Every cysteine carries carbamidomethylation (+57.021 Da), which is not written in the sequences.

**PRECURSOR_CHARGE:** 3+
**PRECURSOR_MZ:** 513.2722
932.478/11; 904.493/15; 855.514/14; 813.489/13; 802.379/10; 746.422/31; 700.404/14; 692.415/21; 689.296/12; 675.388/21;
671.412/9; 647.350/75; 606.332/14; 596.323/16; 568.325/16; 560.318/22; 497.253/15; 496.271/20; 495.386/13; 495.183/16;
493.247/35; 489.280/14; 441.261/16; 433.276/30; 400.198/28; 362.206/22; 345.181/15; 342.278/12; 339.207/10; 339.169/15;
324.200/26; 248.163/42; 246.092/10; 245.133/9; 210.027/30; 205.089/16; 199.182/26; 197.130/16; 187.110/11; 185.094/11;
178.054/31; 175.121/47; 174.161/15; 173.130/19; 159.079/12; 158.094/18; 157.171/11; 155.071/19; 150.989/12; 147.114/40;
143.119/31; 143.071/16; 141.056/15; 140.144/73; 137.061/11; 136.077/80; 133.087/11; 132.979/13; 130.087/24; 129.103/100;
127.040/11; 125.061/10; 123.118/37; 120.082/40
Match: LLREYQELMNTK - confident
Modified residues: none
Chemical formula: C67H112N18O21S
Theoretical neutral mass: 1536.7970 Da
Explained intensity: 28%
Bonds covered: 6 of 11
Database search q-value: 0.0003
Source protein: Keratin, type II cytoskeletal 5 (KRT5, P13647)
Taxon: Homo sapiens
Measured neutral mass: 1536.795 Da
Residues whose order the peaks leave open: L1-Y5, Q6-E7
Fragment annotation:
  129.103 y1-H2O
  130.087 y1-NH3
  136.077 Imm-Y
  147.114 y1
  199.182 a2
  248.163 y2
  345.181 y3-NH3
  362.206 y3
  493.247 y4
  606.332 y5
  675.388 b5

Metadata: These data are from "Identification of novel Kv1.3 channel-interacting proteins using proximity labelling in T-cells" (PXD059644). The biological source of the sample is Homo sapiens. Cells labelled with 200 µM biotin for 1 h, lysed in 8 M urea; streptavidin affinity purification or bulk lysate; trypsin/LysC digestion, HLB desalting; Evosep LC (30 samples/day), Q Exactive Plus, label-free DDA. Sample conditions: strain: Jurkat clone E6-1; material: cells; medium: RPMI-1640 with 10% FBS. Peptides were generated by digestion with trypsin. Where isotope peaks gave a fragment's charge, it was converted to its singly charged m/z.